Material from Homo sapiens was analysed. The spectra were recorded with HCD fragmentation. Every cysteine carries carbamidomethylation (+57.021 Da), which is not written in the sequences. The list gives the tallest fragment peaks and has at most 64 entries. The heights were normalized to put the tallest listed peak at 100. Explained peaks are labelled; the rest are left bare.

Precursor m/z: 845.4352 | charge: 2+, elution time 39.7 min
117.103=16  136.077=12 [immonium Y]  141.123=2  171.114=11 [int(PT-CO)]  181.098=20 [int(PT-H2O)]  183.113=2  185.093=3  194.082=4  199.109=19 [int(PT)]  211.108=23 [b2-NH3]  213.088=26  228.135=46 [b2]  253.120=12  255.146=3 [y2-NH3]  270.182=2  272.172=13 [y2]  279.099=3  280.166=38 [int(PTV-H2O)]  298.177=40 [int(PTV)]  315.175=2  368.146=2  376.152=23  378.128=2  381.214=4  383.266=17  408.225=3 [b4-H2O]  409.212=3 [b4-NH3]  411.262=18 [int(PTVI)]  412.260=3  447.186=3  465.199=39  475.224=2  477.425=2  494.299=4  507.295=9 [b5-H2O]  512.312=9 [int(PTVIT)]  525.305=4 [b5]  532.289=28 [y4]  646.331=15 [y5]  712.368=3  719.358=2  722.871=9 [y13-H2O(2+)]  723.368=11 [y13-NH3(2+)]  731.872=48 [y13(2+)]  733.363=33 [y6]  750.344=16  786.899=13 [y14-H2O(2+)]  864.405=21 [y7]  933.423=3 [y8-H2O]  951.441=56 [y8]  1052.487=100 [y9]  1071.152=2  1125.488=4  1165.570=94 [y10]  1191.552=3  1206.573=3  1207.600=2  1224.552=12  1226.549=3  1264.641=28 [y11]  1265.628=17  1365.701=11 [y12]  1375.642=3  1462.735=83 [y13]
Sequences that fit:
1) VQPTVITSMSNPYPR, 0.99
Chemical formula: C74H120N20O23S; Theoretical neutral mass: 1688.8556 Da; Mass error: +0.2 ppm; Bond coverage: 11 of 14; Precursor neutral mass: 1688.856 Da